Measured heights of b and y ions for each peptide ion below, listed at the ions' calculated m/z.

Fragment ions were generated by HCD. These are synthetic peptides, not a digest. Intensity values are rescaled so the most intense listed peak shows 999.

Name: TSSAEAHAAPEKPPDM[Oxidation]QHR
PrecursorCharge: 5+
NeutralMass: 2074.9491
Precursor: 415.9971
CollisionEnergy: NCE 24
mz_values: [600.953, 448.706, 577.274, 577.275, 625.801, 299.473, 189.087, 400.179, 534.260, 629.964, 417.536, 661.320, 510.581, 696.838, 896.404, 175.119, 512.753, 462.215, 799.352, 312.178, 294.140]
intensity_values: [999, 811, 769, 769, 470, 314, 301, 286, 252, 237, 201, 193, 191, 180, 112, 90, 70, 50, 44, 37, 30]
annotation: ["y16+++", "y7++", "y15+++", "y9++", "y10++", "y7+++", "b2", "y6++", "y14+++", "y17+++", "y10+++", "y11++", "y13+++", "y12++", "y7", "y1", "y8++", "b10++", "y6", "y2", "y4++"]

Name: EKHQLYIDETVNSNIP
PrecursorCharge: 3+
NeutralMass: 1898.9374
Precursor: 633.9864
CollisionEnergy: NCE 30
mz_values: [116.071, 836.402, 779.381, 735.865, 629.309, 912.494, 892.944, 678.843, 799.410, 1257.611]
intensity_values: [999, 314, 178, 127, 123, 91, 90, 89, 73, 56]
annotation: ["y1", "b14++", "b13++", "b12++", "b10++", "b7", "b15++", "b11++", "b6", "b10"]

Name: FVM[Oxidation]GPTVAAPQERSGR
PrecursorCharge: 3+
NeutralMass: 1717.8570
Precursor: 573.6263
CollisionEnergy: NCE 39
mz_values: [663.350, 634.839, 486.254, 535.789, 247.144, 586.313, 415.217, 736.867, 450.736, 829.427, 175.119, 971.502, 900.465, 319.172, 475.274, 394.180, 744.369, 1070.570, 604.316, 232.140, 238.140, 786.402, 732.375]
intensity_values: [999, 512, 474, 275, 273, 259, 207, 155, 153, 151, 138, 116, 93, 89, 76, 61, 41, 32, 21, 17, 15, 14, 13]
annotation: ["y13++", "y12++", "y9++", "y10++", "b2", "y11++", "y7++", "y14++", "y8++", "y7", "y1", "y9", "y8", "y3", "y4", "b3", "b14++", "y10", "y5", "y2", "y4++", "y15++", "y6"]